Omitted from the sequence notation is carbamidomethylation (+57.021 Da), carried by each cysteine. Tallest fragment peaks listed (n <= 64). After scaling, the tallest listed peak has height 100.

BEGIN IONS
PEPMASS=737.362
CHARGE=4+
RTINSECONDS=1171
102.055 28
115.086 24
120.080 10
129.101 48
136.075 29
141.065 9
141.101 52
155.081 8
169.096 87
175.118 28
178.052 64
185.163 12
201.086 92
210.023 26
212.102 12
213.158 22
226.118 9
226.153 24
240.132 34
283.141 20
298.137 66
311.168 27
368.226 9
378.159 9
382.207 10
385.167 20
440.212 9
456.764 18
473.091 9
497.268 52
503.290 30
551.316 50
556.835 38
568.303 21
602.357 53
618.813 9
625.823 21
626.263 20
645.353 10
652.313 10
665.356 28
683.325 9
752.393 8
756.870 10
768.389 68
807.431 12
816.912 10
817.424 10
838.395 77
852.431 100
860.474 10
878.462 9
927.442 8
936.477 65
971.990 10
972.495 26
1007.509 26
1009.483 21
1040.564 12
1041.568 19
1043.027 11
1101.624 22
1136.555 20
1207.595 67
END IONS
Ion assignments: 226.153 = b2+ +KP | 768.389 = b7+ | 936.477 = b9+ +PA | 1007.509 = b10+ +A | 1136.555 = b11+ +E | 1207.595 = b12+ +A | 752.393 = b15++ +PKA | 816.912 = b16++ +E | 852.431 = b17++ +A | 971.990 = b20++ +PAA | 1043.027 = b22++ +AA | 201.086 = y2-H2O+ | 169.096 = b3-NH3++ | 240.132 = int APA | 298.137 = int EAP | 311.168 = int APAA | 368.226 = int APKA | 382.207 = int PAAAA | 385.167 = int PAES | 497.268 = int PKAEA | 102.055 = Imm-E
Leading candidate: KPQQQSAPAAEAPKAEAPAAAAPAESTGTEA (high, 90%)
Modified residues: none; Elemental formula: C124H200N36O47; Share of listed intensity explained: 47%; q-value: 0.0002; Species: Streptomyces coelicolor; Order not fixed by the main ion series: K1-P2, Q3-A7, P8-A9, P13-A15, P18-A20, P23-A31

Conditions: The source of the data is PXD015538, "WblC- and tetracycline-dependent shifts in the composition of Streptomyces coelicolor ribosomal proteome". The sample was obtained from Streptomyces coelicolor A3(2). Sample details: strain: A3(2); material: 70S ribosome fraction; genotype: wild type; treatment: untreated. Proteins were cut into peptides with trypsin. Tandem mass spectra were obtained on Q Exactive by means of HCD fragmentation.